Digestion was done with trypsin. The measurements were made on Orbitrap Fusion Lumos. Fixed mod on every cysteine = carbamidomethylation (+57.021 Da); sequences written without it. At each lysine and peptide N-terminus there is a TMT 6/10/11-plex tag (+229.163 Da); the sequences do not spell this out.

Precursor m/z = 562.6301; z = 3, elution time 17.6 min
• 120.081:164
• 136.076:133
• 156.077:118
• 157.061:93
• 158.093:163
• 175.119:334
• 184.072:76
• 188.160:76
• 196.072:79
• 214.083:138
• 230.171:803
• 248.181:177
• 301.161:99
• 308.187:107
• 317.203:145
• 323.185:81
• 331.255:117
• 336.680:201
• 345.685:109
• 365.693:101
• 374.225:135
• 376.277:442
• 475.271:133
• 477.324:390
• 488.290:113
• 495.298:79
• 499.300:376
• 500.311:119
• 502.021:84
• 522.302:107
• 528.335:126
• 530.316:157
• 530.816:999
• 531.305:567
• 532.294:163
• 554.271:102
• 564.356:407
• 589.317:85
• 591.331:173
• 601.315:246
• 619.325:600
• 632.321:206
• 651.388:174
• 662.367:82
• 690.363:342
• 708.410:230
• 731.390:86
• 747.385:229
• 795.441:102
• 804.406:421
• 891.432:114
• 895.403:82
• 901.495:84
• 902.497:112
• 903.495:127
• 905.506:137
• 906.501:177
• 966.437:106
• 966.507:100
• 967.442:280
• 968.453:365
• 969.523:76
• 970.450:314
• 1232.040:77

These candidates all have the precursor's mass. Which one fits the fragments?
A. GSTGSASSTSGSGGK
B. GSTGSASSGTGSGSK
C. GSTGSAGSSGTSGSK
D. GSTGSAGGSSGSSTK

Choose D, GSTGSAGGSSGSSTK. Ion types: b and y; matched: 6 for A, 6 for B, 8 for C and 14 for D.

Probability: 0.99
Labelled peaks: 230.171 -> intact tag, 374.225 -> b2, 376.277 -> y1, 475.271 -> b3, 477.324 -> y2, 532.294 -> b4, 564.356 -> y3, 591.331 -> a5, 601.315 -> b5-H2O, 619.325 -> b5, 651.388 -> y4, 662.367 -> a6, 690.363 -> b6, 708.410 -> y5, 747.385 -> b7, 795.441 -> y6, 804.406 -> b8, 891.432 -> b9